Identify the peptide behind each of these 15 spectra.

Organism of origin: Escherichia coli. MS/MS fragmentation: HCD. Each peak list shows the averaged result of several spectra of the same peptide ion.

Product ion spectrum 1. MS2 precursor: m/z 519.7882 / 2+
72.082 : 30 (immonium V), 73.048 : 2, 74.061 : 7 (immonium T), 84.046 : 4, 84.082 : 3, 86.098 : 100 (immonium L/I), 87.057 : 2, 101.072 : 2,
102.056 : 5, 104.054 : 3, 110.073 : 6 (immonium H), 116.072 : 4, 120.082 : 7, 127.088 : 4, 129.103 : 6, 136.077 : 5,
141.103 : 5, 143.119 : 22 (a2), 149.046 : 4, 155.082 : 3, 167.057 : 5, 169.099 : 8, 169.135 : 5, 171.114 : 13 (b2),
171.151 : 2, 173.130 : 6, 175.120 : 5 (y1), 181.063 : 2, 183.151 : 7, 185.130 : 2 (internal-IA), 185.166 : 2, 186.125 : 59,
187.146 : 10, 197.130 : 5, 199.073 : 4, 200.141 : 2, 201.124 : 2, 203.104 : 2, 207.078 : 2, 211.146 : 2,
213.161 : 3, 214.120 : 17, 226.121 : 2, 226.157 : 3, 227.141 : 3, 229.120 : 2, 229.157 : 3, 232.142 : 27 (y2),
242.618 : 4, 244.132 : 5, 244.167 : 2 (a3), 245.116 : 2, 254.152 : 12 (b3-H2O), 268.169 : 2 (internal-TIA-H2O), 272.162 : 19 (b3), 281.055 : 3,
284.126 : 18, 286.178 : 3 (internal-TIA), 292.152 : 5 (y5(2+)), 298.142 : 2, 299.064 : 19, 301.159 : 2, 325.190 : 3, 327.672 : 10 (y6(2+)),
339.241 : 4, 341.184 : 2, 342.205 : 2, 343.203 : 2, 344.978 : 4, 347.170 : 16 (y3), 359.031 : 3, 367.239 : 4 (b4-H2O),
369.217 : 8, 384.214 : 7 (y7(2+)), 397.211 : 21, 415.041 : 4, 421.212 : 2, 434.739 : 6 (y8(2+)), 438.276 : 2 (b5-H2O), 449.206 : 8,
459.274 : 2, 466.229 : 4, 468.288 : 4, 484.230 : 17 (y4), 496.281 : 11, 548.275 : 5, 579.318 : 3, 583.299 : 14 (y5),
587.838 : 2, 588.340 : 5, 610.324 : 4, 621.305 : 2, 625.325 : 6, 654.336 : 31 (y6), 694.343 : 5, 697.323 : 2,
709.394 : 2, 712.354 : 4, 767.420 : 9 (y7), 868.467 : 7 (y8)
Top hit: GLTIAVHN(deam)GR
Certainty: confident, 99%
Elemental formula: C44H75N15O14
Protein's organism: Escherichia coli

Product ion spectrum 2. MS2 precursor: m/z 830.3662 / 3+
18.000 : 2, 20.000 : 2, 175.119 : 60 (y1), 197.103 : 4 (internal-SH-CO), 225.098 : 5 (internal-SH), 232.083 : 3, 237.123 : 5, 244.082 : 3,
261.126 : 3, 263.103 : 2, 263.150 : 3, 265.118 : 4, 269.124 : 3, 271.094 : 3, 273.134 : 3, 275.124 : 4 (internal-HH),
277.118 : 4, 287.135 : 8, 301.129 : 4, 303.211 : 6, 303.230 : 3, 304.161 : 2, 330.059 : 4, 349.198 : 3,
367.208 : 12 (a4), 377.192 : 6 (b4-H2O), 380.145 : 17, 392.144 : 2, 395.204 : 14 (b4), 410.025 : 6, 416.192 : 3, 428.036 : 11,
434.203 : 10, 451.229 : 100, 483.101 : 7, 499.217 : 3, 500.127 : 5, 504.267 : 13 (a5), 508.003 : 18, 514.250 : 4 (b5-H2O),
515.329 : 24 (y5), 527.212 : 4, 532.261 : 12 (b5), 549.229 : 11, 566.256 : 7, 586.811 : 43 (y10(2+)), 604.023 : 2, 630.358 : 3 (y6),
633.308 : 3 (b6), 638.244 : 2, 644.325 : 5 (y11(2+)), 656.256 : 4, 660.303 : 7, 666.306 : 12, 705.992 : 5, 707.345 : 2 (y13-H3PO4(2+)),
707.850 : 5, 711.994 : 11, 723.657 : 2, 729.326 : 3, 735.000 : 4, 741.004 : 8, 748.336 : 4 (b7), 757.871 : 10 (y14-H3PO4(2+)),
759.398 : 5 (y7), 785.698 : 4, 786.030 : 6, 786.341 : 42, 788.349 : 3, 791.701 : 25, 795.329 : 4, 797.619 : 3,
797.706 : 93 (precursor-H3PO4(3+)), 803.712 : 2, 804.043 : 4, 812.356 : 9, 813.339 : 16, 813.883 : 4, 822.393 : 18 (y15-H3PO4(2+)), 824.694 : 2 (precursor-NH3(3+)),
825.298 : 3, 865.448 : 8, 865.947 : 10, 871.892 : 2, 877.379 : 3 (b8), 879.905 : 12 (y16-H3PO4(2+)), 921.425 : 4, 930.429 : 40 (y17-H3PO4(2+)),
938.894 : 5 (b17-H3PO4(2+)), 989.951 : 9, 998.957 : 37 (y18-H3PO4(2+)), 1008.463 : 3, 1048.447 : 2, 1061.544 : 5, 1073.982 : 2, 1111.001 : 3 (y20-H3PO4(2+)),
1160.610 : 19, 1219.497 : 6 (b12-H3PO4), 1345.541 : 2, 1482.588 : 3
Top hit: GISHHTDETGS(ph)DAWREDGLVAR
Certainty: probable, 85%
Alternative assignments: GISHHTDET(ph)GSDAWREDGLVAR - unlikely, 15%
Elemental formula: C100H154N33O40P
Protein's organism: Escherichia coli

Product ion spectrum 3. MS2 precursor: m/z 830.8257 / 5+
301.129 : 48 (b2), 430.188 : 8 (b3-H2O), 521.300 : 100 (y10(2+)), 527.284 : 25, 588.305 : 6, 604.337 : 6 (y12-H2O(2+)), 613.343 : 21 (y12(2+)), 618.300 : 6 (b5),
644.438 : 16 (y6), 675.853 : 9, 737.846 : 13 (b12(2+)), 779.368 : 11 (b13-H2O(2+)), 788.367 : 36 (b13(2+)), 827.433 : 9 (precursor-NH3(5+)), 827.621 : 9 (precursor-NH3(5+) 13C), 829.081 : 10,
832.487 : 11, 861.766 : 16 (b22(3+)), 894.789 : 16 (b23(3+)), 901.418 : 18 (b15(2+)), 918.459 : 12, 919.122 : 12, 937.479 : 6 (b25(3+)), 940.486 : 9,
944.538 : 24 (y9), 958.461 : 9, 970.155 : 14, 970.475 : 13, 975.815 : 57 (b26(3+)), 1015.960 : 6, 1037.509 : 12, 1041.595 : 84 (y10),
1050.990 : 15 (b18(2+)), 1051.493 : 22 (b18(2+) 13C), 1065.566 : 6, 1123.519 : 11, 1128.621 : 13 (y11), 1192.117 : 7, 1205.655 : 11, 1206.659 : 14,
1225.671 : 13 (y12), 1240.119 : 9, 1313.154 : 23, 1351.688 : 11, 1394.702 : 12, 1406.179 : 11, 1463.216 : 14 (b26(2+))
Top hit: HYFGINWDRDVATPEIADIRNVVAGDPSPDGQGTLLIK
Certainty: probable, 90%
Elemental formula: C185H285N51O58

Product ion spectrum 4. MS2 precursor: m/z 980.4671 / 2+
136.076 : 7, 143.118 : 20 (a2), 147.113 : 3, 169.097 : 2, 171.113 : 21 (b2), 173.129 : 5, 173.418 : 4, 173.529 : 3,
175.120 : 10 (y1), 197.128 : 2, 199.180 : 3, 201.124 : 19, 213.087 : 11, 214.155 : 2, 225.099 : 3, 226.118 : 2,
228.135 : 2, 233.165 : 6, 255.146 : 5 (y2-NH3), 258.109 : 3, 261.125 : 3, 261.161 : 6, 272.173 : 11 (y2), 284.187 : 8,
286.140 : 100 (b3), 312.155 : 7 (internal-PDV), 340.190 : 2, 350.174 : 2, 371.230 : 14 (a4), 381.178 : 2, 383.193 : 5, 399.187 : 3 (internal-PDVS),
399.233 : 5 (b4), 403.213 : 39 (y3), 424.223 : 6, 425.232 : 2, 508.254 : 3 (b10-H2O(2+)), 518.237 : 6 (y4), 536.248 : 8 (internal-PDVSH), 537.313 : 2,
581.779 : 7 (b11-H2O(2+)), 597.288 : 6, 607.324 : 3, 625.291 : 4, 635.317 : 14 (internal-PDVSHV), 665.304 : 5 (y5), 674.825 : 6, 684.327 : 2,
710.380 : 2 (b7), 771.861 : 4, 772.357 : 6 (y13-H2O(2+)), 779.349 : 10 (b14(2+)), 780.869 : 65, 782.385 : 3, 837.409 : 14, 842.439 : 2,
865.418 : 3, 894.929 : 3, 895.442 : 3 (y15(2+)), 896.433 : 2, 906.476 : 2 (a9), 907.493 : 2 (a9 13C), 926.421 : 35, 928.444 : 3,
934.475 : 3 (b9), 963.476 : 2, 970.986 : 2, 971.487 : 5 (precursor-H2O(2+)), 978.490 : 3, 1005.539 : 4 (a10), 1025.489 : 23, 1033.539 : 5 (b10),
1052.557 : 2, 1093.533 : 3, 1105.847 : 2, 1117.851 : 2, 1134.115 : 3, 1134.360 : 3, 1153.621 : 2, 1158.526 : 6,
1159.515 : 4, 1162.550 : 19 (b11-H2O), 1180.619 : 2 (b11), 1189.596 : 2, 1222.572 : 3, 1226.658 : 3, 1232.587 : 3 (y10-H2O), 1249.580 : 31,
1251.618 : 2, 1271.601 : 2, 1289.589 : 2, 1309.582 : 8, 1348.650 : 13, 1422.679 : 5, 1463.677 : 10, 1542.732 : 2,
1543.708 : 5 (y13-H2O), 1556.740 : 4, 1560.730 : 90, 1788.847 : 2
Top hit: GIDIPDVSHVFN(deam)FDMPR
Certainty: confident, 99%
Elemental formula: C88H130N22O27S
Protein's organism: Escherichia coli

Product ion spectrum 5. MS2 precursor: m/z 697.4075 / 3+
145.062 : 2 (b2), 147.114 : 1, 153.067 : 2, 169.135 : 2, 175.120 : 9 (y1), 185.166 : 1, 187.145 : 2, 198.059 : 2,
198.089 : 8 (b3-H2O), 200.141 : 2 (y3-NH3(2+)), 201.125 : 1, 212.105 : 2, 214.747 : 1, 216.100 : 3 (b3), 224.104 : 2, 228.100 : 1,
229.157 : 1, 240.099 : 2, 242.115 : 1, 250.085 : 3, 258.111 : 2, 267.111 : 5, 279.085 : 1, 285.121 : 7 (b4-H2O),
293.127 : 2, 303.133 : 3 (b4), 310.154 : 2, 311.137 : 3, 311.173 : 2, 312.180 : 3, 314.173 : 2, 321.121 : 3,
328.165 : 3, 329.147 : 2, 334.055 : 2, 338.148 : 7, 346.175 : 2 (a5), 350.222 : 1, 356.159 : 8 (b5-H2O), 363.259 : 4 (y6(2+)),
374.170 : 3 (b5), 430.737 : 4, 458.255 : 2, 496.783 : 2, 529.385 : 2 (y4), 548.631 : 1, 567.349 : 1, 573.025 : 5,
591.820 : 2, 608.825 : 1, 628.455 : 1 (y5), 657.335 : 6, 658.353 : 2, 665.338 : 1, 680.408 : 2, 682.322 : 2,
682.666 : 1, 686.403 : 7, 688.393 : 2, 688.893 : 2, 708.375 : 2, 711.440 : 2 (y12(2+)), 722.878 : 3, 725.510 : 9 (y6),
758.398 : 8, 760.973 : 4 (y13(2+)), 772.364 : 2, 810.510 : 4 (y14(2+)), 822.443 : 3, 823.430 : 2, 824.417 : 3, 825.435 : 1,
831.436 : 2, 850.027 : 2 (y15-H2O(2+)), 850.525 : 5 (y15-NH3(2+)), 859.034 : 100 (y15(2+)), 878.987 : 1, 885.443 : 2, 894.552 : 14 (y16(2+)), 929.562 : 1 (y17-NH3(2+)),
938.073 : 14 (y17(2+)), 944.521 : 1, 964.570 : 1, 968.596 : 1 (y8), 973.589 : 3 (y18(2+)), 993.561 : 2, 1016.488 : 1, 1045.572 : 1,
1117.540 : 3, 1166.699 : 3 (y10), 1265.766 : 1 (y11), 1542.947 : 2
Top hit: GSASAPVVRVPTNEPVIIKR
Certainty: confident, 99%
Elemental formula: C92H160N28O27
Protein's organism: Escherichia coli

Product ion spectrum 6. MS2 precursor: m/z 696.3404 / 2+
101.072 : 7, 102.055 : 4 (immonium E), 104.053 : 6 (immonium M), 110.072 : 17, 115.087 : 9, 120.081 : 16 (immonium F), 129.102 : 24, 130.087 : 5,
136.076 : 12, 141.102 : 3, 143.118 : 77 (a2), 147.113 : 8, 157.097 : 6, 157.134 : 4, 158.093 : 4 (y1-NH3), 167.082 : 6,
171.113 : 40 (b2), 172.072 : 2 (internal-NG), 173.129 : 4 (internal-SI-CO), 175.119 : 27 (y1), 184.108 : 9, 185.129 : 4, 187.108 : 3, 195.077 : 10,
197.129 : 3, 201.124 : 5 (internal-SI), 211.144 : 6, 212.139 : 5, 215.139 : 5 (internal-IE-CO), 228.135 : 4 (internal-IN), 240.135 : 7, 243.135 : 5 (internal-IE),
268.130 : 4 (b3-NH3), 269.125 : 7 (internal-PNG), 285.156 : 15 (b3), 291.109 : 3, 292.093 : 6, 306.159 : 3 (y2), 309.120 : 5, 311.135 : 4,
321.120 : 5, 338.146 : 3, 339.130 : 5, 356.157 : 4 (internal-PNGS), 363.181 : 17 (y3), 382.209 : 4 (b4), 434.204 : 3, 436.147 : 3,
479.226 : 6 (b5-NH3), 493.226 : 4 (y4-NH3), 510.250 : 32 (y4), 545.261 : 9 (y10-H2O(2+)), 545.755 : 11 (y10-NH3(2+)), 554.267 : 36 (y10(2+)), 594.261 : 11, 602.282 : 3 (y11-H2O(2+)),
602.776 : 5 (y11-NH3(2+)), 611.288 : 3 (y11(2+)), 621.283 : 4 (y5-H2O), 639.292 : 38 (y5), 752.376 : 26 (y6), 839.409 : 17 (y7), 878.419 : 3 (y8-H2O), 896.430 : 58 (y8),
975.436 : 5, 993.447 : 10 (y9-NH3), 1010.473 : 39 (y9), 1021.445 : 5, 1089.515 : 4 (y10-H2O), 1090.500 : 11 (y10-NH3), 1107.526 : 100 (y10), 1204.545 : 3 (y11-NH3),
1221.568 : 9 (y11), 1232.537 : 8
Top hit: GINPNGSIEFGMR
Certainty: confident, 99%
Elemental formula: C59H94N18O19S
Protein's organism: Escherichia coli

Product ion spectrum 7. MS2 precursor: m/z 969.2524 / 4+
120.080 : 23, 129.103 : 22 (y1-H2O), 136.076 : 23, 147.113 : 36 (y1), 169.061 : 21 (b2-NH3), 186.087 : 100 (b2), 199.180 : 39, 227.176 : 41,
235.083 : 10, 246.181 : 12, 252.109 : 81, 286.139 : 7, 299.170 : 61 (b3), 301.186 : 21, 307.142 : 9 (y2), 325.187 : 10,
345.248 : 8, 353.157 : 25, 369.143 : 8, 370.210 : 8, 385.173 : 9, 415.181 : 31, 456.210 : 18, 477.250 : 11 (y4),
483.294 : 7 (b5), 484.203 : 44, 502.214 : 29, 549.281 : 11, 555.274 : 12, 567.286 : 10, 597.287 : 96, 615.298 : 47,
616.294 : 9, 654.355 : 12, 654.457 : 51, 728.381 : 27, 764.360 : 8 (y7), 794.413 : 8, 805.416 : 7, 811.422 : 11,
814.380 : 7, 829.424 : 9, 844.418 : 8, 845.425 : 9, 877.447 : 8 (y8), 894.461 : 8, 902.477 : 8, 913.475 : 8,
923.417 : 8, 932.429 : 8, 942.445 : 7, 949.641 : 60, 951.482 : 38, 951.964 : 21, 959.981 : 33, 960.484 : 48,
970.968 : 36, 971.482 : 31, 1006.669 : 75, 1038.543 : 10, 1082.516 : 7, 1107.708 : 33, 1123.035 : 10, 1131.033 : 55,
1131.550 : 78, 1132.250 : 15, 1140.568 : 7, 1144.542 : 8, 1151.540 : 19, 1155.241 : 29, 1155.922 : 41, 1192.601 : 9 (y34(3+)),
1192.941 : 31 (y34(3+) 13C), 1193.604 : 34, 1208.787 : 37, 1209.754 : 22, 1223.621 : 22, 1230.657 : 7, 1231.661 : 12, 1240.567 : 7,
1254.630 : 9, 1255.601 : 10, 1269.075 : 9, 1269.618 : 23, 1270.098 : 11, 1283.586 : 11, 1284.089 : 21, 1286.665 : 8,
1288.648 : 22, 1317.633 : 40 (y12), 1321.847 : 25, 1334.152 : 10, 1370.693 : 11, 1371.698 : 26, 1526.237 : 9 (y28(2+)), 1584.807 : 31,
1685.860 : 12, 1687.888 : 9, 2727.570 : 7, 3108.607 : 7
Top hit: GQILAGAVISEGIKPGVIC(cam)IHEGAWPDLDLTADGIC(cam)K
Certainty: probable, 90%
Elemental formula: C171H277N45O53S2
Protein's organism: Escherichia coli

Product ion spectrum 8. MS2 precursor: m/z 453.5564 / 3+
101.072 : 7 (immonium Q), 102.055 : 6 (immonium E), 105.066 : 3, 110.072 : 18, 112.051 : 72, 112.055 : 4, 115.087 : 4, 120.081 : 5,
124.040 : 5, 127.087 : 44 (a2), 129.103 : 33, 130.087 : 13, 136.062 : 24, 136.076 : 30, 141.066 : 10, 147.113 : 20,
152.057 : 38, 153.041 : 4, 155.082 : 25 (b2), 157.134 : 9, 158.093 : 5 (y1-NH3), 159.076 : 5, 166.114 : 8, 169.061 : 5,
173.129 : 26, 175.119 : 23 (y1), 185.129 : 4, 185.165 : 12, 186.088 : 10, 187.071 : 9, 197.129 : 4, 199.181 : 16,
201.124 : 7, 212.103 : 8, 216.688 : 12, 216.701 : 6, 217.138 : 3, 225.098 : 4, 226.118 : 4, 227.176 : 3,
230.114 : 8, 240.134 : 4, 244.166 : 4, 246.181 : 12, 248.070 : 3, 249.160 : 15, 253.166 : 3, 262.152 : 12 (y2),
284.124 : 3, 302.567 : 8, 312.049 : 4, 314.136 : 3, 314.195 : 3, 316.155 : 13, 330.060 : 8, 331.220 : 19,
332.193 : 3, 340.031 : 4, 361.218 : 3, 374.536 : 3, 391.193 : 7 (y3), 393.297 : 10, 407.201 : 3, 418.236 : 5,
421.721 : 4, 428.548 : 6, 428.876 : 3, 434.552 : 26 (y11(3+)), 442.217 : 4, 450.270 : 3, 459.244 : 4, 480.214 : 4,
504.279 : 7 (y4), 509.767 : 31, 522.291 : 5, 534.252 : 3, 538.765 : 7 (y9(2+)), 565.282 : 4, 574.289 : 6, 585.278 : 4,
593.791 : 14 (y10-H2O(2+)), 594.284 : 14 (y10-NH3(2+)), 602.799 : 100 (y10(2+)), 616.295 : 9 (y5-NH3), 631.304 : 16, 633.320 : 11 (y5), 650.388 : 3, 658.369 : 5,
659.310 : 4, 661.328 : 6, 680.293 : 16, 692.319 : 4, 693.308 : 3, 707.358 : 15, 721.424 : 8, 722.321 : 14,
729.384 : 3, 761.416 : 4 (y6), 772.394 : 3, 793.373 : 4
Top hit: GPQGEEKEIESR
Certainty: confident, 99%
Elemental formula: C55H91N17O23
Protein's organism: Escherichia coli

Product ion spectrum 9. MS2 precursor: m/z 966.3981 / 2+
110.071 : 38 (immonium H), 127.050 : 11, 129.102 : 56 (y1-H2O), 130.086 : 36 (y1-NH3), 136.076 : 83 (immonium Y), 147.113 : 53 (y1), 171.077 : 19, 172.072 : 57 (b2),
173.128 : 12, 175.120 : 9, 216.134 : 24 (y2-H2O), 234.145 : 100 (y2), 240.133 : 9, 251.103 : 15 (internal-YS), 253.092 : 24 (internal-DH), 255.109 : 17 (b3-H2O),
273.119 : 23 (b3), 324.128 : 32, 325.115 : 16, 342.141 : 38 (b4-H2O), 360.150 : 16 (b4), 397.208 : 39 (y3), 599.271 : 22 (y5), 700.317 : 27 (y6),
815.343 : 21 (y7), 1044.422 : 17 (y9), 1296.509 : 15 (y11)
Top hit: GNTSLYDHNDN(deam)TSDYSK
Certainty: probable, 95%
Elemental formula: C79H114N22O35

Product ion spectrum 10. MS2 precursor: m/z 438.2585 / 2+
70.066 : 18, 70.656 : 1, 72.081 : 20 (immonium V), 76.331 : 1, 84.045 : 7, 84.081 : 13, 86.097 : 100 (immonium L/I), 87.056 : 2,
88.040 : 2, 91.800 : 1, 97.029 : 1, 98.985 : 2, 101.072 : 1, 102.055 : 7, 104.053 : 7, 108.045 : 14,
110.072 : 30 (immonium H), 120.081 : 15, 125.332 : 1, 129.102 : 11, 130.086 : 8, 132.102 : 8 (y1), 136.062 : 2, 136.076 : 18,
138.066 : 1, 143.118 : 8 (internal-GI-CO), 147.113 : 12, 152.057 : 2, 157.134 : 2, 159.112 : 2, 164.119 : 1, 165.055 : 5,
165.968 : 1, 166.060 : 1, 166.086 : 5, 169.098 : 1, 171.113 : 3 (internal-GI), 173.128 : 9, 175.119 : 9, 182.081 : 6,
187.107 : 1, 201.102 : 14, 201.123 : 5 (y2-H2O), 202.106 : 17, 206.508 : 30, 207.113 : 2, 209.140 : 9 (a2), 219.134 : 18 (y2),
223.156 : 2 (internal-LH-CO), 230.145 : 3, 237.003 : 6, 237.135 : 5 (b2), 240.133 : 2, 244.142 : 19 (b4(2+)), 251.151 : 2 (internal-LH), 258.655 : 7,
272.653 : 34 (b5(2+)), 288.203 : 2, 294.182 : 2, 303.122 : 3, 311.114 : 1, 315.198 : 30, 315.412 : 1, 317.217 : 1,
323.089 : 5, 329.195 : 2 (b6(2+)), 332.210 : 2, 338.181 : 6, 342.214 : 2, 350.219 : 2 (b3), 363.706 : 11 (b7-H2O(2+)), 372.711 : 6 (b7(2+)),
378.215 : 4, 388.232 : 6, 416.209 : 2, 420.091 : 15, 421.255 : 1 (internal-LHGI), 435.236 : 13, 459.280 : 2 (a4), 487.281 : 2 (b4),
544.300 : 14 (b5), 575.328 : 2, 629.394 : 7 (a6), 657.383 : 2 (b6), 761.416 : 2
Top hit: HVLHGISL
Certainty: confident, 99%
Elemental formula: C40H66N12O10
Protein's organism: Escherichia coli

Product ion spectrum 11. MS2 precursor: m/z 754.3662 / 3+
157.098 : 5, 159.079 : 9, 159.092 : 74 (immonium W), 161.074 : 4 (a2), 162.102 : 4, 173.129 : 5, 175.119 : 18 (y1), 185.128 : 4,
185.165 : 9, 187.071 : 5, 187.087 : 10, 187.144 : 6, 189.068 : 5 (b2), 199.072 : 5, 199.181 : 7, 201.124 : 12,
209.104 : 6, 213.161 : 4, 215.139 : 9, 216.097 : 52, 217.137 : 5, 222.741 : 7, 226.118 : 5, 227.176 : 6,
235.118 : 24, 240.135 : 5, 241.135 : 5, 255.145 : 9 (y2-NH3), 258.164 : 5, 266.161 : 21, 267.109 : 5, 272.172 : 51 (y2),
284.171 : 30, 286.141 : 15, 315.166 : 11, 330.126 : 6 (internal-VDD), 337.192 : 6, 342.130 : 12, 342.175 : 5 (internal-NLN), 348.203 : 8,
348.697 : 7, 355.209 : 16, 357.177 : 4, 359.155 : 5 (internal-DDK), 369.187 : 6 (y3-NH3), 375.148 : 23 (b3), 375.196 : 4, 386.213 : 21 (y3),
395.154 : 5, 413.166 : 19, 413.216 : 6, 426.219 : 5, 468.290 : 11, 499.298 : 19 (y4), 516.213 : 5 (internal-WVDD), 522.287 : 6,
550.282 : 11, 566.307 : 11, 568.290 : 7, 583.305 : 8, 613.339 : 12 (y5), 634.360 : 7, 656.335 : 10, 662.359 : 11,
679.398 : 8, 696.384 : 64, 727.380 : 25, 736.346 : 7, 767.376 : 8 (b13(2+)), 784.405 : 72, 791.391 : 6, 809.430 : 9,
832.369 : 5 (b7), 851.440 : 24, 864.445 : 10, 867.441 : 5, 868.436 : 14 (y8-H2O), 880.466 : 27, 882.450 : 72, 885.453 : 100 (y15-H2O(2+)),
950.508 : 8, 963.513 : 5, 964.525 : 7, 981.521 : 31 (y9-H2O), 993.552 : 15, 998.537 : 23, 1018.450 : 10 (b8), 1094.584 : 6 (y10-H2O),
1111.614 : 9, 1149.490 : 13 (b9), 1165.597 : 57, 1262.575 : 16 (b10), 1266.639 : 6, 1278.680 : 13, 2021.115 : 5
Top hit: GMWVDDKWMLITGN(deam)NLNPR
Certainty: probable, 95%
Elemental formula: C100H153N27O29S2
Protein's organism: Escherichia coli

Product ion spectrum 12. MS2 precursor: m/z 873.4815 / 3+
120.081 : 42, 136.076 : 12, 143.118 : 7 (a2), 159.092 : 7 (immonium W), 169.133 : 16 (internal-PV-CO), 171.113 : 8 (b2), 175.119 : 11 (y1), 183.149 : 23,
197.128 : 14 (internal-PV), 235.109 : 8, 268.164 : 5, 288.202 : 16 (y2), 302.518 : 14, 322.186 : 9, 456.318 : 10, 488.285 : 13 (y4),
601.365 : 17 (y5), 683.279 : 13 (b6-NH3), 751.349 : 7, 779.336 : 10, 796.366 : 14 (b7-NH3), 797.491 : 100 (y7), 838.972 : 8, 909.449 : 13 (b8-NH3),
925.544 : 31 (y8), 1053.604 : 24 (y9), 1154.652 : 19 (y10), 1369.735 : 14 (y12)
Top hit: GLDNNWLIPLLNTTQQPVLAELR
Certainty: probable, 90%
Elemental formula: C118H192N32O35

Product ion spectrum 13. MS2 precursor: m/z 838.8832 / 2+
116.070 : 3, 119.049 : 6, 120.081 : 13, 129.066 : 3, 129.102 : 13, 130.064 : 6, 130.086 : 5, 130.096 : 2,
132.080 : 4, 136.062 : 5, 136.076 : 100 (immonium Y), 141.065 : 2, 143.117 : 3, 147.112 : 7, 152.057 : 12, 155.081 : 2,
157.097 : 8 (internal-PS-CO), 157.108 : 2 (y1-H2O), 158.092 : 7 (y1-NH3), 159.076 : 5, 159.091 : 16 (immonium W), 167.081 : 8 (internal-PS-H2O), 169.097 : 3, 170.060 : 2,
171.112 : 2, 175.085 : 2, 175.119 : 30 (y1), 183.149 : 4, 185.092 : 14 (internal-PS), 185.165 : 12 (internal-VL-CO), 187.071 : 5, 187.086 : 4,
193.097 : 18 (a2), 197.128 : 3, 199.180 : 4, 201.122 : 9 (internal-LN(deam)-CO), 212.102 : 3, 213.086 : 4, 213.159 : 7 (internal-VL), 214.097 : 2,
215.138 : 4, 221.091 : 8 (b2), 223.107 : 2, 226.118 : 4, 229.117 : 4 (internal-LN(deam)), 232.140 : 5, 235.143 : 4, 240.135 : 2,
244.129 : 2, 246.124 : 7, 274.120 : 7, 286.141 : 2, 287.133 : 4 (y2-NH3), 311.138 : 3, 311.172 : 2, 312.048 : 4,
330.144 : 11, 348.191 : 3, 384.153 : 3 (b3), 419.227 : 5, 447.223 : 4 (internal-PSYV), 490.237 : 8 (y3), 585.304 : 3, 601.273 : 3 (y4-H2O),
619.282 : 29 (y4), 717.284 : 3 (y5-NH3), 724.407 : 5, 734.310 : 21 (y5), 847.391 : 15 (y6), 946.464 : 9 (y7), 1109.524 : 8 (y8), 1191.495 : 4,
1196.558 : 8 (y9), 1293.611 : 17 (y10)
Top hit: GYYPSYVLN(deam)EWER
Certainty: confident, 99%
Elemental formula: C79H105N17O24
Protein's organism: Escherichia coli

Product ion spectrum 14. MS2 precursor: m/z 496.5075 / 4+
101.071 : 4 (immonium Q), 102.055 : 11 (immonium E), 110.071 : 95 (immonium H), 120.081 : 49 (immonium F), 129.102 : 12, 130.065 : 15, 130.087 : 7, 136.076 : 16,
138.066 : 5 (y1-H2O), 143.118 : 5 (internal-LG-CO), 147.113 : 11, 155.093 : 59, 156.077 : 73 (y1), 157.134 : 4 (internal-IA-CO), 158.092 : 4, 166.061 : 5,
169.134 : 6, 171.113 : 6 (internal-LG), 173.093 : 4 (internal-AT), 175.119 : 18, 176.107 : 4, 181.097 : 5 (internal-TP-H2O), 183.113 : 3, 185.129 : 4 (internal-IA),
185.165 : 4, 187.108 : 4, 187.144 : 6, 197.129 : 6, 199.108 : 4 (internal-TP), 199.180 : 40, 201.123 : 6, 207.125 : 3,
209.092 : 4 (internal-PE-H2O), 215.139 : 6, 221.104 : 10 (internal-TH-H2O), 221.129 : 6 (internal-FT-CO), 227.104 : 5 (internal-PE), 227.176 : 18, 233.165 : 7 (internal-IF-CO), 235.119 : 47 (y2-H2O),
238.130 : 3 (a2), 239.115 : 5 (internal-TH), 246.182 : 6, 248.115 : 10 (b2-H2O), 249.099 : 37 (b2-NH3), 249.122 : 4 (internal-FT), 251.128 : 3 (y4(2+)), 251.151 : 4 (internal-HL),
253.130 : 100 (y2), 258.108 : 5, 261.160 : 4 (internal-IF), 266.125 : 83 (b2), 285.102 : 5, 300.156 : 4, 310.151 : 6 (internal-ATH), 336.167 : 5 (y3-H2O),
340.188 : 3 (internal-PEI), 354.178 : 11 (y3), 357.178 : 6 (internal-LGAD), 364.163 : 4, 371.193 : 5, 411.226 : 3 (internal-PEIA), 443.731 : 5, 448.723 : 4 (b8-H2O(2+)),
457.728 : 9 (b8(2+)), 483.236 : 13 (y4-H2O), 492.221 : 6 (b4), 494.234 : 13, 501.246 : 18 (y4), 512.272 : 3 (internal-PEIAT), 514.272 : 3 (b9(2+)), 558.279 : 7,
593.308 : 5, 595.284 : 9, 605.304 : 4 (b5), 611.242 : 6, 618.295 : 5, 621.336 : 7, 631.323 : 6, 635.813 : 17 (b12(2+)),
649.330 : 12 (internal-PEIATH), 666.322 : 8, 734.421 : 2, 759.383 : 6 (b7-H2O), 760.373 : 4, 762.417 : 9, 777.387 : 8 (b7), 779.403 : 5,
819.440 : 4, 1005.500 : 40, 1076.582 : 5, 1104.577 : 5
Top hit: HQPEIATHLGADVIFTPH
Certainty: confident, 99%
Elemental formula: C90H135N25O26
Protein's organism: Escherichia coli

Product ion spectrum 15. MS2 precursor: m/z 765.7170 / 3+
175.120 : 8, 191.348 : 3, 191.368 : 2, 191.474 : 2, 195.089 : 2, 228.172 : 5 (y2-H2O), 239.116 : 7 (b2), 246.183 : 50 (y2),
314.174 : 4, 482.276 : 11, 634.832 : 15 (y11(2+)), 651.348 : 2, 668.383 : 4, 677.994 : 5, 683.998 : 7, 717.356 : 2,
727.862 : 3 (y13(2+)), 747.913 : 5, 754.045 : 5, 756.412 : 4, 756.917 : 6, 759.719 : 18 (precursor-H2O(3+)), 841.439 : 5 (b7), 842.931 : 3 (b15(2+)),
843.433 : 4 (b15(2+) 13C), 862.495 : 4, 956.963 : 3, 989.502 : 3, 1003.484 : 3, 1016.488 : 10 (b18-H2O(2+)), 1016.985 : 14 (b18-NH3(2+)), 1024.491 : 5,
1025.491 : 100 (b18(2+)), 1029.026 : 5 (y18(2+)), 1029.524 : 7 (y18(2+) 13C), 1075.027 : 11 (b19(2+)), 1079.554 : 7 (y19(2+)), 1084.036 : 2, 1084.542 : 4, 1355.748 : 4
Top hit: HTLAFRDADGTTRLEYSDVK
Certainty: probable, 90%
Elemental formula: C99H155N29O34
Protein's organism: Escherichia coli